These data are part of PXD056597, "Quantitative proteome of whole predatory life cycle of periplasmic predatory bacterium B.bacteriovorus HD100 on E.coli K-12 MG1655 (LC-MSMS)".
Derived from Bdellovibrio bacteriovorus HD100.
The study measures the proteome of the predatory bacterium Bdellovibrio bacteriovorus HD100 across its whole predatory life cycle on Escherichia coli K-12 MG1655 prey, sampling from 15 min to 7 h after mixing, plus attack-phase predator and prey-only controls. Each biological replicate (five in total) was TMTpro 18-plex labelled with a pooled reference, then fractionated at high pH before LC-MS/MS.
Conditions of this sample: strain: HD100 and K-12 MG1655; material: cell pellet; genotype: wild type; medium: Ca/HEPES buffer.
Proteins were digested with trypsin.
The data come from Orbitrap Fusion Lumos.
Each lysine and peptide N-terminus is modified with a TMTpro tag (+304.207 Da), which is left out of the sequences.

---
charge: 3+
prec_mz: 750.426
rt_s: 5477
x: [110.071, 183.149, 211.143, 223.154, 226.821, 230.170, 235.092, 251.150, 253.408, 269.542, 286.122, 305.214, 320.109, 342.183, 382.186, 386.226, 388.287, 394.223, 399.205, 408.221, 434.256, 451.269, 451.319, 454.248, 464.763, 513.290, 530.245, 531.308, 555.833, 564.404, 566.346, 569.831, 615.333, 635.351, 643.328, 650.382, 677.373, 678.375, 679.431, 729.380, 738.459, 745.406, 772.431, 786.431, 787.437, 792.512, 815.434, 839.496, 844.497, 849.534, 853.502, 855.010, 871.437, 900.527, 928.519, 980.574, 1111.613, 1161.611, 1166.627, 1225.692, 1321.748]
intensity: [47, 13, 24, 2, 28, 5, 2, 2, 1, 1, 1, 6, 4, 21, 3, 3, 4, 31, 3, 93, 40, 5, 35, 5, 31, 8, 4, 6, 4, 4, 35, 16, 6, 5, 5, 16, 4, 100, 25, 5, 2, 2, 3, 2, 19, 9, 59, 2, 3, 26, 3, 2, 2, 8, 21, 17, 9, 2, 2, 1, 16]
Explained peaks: b3 = 678.375, b4(2+) = 408.221, b4 = 815.434, imm(H) = 110.071, b1 = 434.256, y1 = 451.319, y2 = 566.346, b5(2+) = 464.763, y5 = 849.534, y3 = 679.431, int(IP) = 211.143, b5 = 928.519, int(PLM) = 342.183, a4 = 787.437, y6 = 980.574, b7(2+) = 569.831, a3 = 650.382, y9 = 1321.748, int(IP-28) = 183.149, y7 = 1111.613, y4 = 792.512, a5 = 900.527, b6(2+) = 513.290, intact tag = 305.214, b2 = 531.308, b8(2+) = 635.351, b10(2+) = 729.380, int(PLMMGL) = 643.328, int(MMG) = 320.109, int(PLMMG) = 530.245, int(PFH) = 382.186, int(HI) = 251.150, int(HI-28) = 223.154
Candidate: EPFHIPLMMGLLDK
Confidence: 99%
Could also be: none
Mods: only the fixed ones | Formula: C92[13C]14H171N19[15N]4O25S2 | Monoisotopic mass: 2248.2609 Da | Source protein: Aminopeptidase N (pepN, Q6MK88) | Protein positions: 477-490 | Taxon: Bdellovibrio bacteriovorus | Order not fixed by the main ion series: none